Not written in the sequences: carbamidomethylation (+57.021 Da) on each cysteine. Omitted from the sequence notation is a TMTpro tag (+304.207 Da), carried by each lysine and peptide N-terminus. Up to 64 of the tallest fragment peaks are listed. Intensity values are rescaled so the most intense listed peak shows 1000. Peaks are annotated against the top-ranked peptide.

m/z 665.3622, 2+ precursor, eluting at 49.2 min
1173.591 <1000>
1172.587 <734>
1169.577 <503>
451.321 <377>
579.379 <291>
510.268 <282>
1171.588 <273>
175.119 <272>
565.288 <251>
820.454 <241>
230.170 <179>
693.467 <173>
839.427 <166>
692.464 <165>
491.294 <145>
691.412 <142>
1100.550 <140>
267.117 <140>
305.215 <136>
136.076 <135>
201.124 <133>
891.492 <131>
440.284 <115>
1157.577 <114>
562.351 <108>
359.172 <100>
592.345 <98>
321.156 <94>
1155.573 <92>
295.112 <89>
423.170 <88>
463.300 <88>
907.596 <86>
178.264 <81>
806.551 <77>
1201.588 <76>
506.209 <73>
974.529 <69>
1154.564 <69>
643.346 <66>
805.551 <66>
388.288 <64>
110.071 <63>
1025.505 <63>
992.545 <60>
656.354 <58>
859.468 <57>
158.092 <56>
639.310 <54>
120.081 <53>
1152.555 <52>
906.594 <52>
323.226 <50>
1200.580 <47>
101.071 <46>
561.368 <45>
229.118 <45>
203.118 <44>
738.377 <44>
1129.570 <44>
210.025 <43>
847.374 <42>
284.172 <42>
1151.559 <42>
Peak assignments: y(1) +R = 175.119, y(4) +ATY = 510.268, y(5) +E = 639.310, y(6) +V = 738.377, y(7) +T = 839.427, b(1) +W = 491.294, b(2) +T = 592.345, b(3) +V = 691.412, b(4) +E = 820.454, b(5) +A = 891.492, b(6) +T = 992.545, y(1)-NH3 = 158.092, y(2)-NH3 = 321.156, b(6)-H2O = 974.529, a(1) = 463.300, parent-H2O²⁺ = 656.354, imm(Y) = 136.076, intact tag = 305.215
Best match: WTVEATYR (99%)
Error: +3.7 ppm; Intensity explained: 26%; From protein: Coagulation factor XII (F12, Q80YC5); Taxon: Mus musculus; Measured neutral mass: 1328.710 Da

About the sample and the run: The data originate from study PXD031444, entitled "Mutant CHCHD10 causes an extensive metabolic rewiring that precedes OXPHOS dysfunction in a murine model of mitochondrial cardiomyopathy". The sample analysed here came from Mus musculus. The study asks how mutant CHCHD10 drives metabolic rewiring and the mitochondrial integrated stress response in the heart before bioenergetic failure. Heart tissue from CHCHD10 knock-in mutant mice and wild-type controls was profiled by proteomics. Conditions of this sample: material: heart. Enzyme used for proteolysis: trypsin. Mass spectrometer: Orbitrap Fusion Lumos. Fragmentation method: HCD.